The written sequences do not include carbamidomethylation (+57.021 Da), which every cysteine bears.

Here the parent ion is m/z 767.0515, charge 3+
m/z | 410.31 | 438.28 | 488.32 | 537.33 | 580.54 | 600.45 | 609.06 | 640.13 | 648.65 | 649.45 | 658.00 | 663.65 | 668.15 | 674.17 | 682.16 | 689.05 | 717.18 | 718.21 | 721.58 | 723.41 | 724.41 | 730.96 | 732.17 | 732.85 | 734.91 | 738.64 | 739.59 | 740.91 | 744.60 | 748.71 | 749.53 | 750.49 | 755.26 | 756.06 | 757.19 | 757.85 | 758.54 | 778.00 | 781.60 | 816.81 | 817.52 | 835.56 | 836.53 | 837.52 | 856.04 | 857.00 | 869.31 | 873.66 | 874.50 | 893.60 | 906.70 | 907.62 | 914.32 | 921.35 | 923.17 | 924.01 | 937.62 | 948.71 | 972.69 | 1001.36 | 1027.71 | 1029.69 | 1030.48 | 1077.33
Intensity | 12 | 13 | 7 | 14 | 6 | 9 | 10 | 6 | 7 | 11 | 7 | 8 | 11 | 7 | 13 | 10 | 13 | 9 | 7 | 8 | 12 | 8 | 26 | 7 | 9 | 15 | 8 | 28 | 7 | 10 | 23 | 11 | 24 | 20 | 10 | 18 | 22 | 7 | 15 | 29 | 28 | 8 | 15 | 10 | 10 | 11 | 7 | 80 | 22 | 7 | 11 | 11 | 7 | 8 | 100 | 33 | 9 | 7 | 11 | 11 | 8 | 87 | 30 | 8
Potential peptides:
#1 QIGGVVLANACGPCIGQWDRK	very high, 99%
PTMs: only the fixed ones
Chemical formula: C98H159N31O29S2
Monoisotopic mass: 2298.1361 Da
Precursor error: -1.5 ppm
Order taken from the database: Q1-I2, N9-A10, P13-K21
Fragment matches:
580.54: y9^2
609.06: y10^2
689.05: y11^2
781.60: y13^2
816.81: y14^2
873.66: y15^2
923.17: y16^2
972.69: y17^2
1001.36: y18^2
1029.69: y19^2
438.28: b5-NH3
537.33: b6-NH3
649.45: b7-H2O
835.56: b9-NH3
724.41: y12^2 or y20^3
1077.33: b20^2 or y20-H2O^2

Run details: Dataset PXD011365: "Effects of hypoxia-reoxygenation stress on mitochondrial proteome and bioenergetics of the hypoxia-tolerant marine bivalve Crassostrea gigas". Derived from Magallana gigas. Sample conditions: material: gill mitochondria; extract: phosphoprotein-enriched mitochondrial proteins. The enzyme used for digestion was trypsin. The peptide ions were fragmented by CID. Fragment m/z values are accurate only to about 0.5.